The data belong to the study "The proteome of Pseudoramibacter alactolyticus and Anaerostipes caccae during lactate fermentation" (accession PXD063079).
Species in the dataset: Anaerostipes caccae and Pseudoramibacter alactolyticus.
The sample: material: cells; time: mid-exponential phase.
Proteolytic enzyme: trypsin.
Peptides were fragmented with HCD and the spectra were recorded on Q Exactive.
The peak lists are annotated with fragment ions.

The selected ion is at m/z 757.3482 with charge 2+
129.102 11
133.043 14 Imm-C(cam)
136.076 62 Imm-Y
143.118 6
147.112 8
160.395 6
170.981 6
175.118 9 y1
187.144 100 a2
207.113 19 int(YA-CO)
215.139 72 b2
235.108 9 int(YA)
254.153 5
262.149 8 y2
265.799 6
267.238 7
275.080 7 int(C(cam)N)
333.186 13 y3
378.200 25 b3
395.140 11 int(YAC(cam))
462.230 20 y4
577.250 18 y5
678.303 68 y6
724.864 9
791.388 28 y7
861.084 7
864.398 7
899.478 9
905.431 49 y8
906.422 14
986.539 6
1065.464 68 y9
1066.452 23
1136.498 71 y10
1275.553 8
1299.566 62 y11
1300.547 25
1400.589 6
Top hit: TLYAC(cam)NITDEASR (prob. 0.99)
Modified residues: carbamidomethylation on C5 | Calculated mass: 1512.6879 Da | Error: -4.0 ppm | Matched intensity: 81% | Backbone bonds with an ion: 11 of 12 | Protein's organism: Pseudoramibacter alactolyticus | Precursor neutral mass: 1512.682 Da | Order taken from the database: T1-L2